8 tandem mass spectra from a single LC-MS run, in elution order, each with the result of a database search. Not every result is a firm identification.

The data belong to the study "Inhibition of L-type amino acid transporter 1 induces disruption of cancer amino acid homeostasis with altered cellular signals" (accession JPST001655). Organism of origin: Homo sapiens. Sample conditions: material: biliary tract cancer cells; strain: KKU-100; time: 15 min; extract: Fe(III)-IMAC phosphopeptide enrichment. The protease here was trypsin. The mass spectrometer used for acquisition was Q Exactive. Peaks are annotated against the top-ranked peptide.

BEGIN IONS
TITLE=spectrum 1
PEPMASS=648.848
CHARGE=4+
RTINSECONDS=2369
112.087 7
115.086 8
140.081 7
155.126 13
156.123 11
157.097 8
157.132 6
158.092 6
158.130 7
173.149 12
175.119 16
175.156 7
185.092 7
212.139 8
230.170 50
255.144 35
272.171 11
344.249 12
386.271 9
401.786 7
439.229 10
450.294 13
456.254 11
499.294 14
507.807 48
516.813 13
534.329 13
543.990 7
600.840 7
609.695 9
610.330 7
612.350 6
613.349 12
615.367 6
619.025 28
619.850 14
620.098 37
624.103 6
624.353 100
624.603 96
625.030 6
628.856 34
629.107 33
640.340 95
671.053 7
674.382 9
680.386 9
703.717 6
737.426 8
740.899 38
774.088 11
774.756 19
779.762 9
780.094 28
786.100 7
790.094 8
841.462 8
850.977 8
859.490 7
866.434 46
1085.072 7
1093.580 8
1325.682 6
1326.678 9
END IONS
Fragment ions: 175.119 y1; 272.171 y2; 456.254 y4; 640.340 y6; 866.434 y8; 612.350 y9^2; 740.899 y12^2; 386.271 b1; 158.092 y1-NH3; 255.144 y2-NH3; 439.229 y4-NH3; 450.294 b4-H3PO4^2; 507.807 b5-H3PO4^2; 600.840 b7-H3PO4^2; 624.353 parent-H3PO4^4; 615.367 GEAK(+229.16) internal; 112.087 imm. R-NH3; 230.170 intact tag; 624.603 parent-H3PO4^4 isotope
Best match: (+229.16)-RSK(+229.16)S(+79.97)DGEAK(+229.16)PEPSPSPR - about even; (+229.16)-RS(+79.97)K(+229.16)SDGEAK(+229.16)PEPSPSPR - about even
Too few site-determining ions to place the modification firmly.

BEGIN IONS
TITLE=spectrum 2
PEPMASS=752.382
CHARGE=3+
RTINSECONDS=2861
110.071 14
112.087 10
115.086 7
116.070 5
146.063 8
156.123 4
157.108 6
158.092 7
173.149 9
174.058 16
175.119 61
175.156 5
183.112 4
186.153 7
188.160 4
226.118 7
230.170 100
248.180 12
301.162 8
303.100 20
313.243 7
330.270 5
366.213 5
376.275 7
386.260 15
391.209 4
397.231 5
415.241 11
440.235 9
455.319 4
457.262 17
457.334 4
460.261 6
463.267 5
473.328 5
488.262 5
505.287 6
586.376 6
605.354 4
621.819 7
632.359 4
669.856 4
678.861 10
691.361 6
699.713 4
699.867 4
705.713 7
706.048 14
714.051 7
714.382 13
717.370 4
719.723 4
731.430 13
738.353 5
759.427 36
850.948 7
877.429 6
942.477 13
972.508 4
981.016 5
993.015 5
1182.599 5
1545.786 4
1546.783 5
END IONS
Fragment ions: 175.119 y1; 174.058 b1; 303.100 b2; 759.427 b4; 632.359 b9^2; 850.948 b13^2; 157.108 y1-H2O; 158.092 y1-NH3; 457.262 y4-H3PO4; 699.867 y13-H3PO4^2; 146.063 a1; 731.430 a4; 719.723 parent-H3PO4^3; 505.287 PPPGR internal; 586.376 EVK(+229.16) internal; 112.087 imm. R-NH3; 230.170 intact tag
Best match: (+42.01)-MEVK(+229.16)PPPGRPQPDS(+79.97)GRR - highly likely
Calculated mass: 2254.1245 Da

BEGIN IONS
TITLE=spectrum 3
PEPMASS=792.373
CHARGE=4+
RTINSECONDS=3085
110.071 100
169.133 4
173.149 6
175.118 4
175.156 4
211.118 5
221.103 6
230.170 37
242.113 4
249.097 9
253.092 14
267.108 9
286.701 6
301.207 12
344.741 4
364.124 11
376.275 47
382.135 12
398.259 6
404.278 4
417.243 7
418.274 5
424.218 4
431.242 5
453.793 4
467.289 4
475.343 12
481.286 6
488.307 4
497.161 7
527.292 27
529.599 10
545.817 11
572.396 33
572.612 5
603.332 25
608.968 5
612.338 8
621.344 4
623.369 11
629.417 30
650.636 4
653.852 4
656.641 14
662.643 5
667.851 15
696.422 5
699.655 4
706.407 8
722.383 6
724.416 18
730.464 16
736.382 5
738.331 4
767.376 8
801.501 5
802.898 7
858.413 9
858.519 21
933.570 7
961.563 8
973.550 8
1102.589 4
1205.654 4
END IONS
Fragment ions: 376.275 y1; 475.343 y2; 572.396 y3; 286.701 y3^2; 629.417 y4; 730.464 y5; 801.501 y6; 858.519 y7; 344.741 b2^2; 418.274 b3^2; 453.793 b4^2; 488.307 b5-H3PO4^2; 545.817 b6-H3PO4^2; 1205.654 b7-H3PO4; 603.332 b7-H3PO4^2; 667.851 b8-H3PO4^2; 736.382 b9-H3PO4^2; 858.413 b11-H3PO4^2; 249.097 EH-H2O internal; 253.092 HD internal; 267.108 EH internal; 364.124 DEH-H2O internal; 382.135 DEH internal; 497.161 DDEH internal; 110.071 imm. H; 230.170 intact tag
Best match: (+229.16)-TK(+229.16)FAS(+79.97)DDEHDEHDENGATGPVK(+229.16) - highly likely
Calculated mass: 3165.4861 Da

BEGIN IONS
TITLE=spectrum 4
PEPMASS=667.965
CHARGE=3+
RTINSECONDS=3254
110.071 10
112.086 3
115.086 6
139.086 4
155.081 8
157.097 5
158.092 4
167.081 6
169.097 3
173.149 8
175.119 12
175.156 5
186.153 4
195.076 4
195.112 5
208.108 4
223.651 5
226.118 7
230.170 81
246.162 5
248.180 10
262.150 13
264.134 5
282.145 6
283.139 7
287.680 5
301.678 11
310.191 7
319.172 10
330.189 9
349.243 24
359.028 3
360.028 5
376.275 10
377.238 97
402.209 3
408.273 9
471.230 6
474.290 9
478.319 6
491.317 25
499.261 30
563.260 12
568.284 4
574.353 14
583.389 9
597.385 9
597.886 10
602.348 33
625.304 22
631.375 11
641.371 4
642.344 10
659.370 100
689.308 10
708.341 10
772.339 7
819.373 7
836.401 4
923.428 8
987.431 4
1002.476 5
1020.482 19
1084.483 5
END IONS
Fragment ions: 175.119 y1; 262.150 y2; 319.172 y3; 563.260 y5; 377.238 b1; 474.290 b2; 602.348 b3; 659.370 b4; 158.092 y1-NH3; 402.209 y4-CH4SO; 499.261 y5-CH4SO; 689.308 y7-H3PO4; 642.344 b4-NH3; 349.243 a1; 574.353 a3; 631.375 a4; 155.081 GP internal; 195.112 PP internal; 226.118 PQ internal; 264.134 PPS-H2O internal; 282.145 PPS internal; 283.139 PQG internal; 112.086 imm. R-NH3; 230.170 intact tag
Best match: (+229.16)-FPQGPPSQM(+15.99)GS(+79.97)PM(+15.99)GSR - highly likely
Calculated mass: 2000.8688 Da

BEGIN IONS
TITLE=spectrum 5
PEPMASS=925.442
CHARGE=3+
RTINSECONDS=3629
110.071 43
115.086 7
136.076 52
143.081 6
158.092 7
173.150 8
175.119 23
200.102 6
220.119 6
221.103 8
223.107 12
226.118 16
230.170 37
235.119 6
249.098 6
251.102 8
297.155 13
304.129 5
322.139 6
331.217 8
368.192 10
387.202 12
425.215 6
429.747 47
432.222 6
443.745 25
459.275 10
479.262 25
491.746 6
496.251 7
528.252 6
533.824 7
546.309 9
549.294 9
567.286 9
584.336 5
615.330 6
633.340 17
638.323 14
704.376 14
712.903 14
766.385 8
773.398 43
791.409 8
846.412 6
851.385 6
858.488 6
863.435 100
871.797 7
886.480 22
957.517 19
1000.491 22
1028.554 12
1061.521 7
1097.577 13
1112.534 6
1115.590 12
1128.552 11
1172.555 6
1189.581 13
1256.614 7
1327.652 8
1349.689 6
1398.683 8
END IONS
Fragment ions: 175.119 y1; 425.215 y3; 496.251 y4; 567.286 y5; 638.323 y6; 766.385 y7; 863.435 y8; 432.222 y8^2; 1000.491 y9; 1128.552 y10; 1256.614 y11; 1327.652 y12; 1398.683 y13; 331.217 b1; 459.275 b2; 546.309 b3; 633.340 b4; 704.376 b5; 158.092 y1-NH3; 846.412 y8-NH3; 491.746 y9-H2O^2; 615.330 b4-H2O; 773.398 b6-H3PO4; 886.480 b7-H3PO4; 957.517 b8-H3PO4; 1028.554 b9-H3PO4; 1115.590 b10-H3PO4; 1349.689 b12-H3PO4; 115.086 AA-CO internal; 143.081 AA internal; 200.102 AQ internal; 223.107 SY-CO internal; 226.118 PQ internal; 235.119 HP internal; 251.102 SY internal; 297.155 PQA internal; 304.129 ASY-H2O internal; 322.139 ASY internal; 368.192 PQAA internal; 110.071 imm. H; 136.076 imm. Y; 230.170 intact tag
Best match: (+229.16)-TQSSAS(+79.97)LAASYAAQQHPQAAASYR - almost certain
Calculated mass: 2773.3024 Da

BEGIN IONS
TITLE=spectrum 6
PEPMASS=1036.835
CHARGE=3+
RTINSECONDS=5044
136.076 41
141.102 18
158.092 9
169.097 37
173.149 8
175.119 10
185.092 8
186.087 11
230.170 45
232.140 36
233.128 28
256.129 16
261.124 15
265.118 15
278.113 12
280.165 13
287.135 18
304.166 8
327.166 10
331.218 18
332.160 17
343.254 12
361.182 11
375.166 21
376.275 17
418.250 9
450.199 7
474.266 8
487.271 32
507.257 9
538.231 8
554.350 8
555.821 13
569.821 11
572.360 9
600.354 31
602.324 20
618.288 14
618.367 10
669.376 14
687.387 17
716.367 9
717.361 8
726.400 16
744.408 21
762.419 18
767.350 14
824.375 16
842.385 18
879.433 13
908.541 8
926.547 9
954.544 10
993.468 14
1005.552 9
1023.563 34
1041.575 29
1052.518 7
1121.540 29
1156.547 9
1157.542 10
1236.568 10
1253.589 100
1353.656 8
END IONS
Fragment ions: 175.119 y1; 232.140 y2; 361.182 y3; 474.266 y4; 602.324 y5; 716.367 y6; 879.433 y7; 993.468 y8; 1156.547 y9; 1253.589 y10; 331.218 b1; 418.250 b2; 842.385 b6; 1052.518 b8; 158.092 y1-NH3; 1236.568 y10-NH3; 618.288 y10-H2O^2; 487.271 b3-H3PO4; 600.354 b4-H3PO4; 687.387 b5-H3PO4; 767.350 b5-H2O; 744.408 b6-H3PO4; 824.375 b6-H2O; 954.544 b8-H3PO4; 1041.575 b9-H3PO4; 1121.540 b9-H2O; 141.102 PA-CO internal; 169.097 PA internal; 185.092 SP internal; 186.087 GQ internal; 233.128 PY-CO internal; 256.129 SPA internal; 261.124 PY internal; 265.118 YT internal; 278.113 YN internal; 287.135 TGQ internal; 332.160 PAY internal; 375.166 PYN internal; 450.199 YTGQ internal; 538.231 PYNY internal; 136.076 imm. Y; 230.170 intact tag; 1157.542 y9 isotope
Best match: (+229.16)-TSS(+79.97)ISGPLSPAYTGQVPYNYNQLEGR - more likely than not; (+229.16)-TSSIS(+79.97)GPLSPAYTGQVPYNYNQLEGR - less likely
Too few site-determining ions to place the modification firmly.

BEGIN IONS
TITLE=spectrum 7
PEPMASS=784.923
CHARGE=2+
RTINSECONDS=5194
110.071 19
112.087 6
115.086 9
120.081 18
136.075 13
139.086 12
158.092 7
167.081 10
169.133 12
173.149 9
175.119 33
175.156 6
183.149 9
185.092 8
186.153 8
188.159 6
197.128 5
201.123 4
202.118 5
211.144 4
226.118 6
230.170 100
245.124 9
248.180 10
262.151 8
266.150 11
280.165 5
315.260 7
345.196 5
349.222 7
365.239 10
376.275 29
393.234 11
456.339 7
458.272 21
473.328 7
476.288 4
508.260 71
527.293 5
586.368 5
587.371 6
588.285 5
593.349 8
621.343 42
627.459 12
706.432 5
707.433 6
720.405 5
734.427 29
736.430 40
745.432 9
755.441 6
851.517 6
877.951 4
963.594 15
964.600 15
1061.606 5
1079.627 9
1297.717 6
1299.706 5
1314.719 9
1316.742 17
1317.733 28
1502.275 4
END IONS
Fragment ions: 175.119 y1; 262.151 y2; 458.272 y4; 393.234 b1; 508.260 b2; 621.343 b3; 734.427 b4; 158.092 y1-NH3; 245.124 y2-NH3; 527.293 y5-H3PO4; 963.594 y9-H3PO4; 365.239 a1; 593.349 a3; 706.432 a4; 112.087 imm. R-NH3; 136.075 imm. Y; 230.170 intact tag; 964.600 y9-H3PO4 isotope
Best match: (+229.16)-YDILPLS(+79.97)PVSR - highly likely
Calculated mass: 1567.8214 Da

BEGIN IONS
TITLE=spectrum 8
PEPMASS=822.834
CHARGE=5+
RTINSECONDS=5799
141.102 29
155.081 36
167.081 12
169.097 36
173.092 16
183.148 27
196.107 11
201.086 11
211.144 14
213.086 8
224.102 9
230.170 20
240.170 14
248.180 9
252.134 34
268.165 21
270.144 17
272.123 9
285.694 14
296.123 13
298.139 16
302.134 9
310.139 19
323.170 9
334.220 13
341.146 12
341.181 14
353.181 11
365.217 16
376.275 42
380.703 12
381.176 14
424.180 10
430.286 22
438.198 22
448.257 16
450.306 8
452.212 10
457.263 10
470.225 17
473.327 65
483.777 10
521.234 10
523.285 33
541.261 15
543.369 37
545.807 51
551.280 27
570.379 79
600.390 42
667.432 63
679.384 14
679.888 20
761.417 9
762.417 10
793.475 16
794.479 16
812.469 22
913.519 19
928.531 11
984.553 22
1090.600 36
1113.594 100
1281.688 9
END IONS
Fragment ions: 376.275 y1; 473.327 y2; 570.379 y3; 285.694 y3^2; 667.432 y4; 334.220 y4^2; 430.286 b2; 543.369 b3; 600.390 b4; 812.469 b6; 913.519 b7; 984.553 b8; 1113.594 b9; 1281.688 b11; 793.475 y6-H3PO4; 1090.600 y9-H3PO4; 545.807 y9-H3PO4^2; 679.384 y12-H3PO4^2; 141.102 PA-CO internal; 155.081 GP internal; 169.097 PA internal; 173.092 TA internal; 183.148 LP-CO internal; 201.086 AE internal; 211.144 LP internal; 213.086 PD internal; 252.134 PAT-H2O internal; 268.165 LGP internal; 270.144 PAT internal; 272.123 AEA internal; 298.139 AEP internal; 302.134 TAE internal; 310.139 PPD internal; 341.146 PDAG internal; 341.181 PATA internal; 365.217 VAPP internal; 381.176 APPD internal; 438.198 PPDAG internal; 470.225 PATAE internal; 541.261 PATAEA internal; 551.280 PPDAGL internal; 230.170 intact tag; 679.888 y12-H3PO4^2 isotope; 794.479 y6-H3PO4 isotope
Best match: (+229.16)-TVLGPDTAEPATAEAAVAPPDAGLPLPGLPAEGS(+79.97)PPPK(+229.16) - highly likely
Calculated mass: 4109.1379 Da